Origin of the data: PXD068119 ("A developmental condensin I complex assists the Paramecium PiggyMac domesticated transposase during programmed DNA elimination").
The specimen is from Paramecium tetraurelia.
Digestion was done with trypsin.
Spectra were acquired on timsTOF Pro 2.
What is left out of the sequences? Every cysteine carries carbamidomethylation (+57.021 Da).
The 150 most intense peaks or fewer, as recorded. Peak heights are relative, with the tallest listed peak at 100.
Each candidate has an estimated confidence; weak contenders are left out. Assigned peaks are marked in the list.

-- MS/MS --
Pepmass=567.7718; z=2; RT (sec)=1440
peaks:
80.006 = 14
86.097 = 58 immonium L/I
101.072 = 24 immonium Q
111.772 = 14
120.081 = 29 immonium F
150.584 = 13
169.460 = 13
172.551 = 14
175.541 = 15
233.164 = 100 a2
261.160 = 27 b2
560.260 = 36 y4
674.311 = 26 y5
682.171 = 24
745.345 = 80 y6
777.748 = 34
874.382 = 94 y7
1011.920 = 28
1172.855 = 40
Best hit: FIEANPQCR [0.99]
Modified residues: only the fixed ones; Monoisotopic mass: 1133.5288 Da; Mass error: +0.2 ppm; Bonds covered: 4 of 8; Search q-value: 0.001; Species: Paramecium tetraurelia; Precursor neutral mass: 1133.529 Da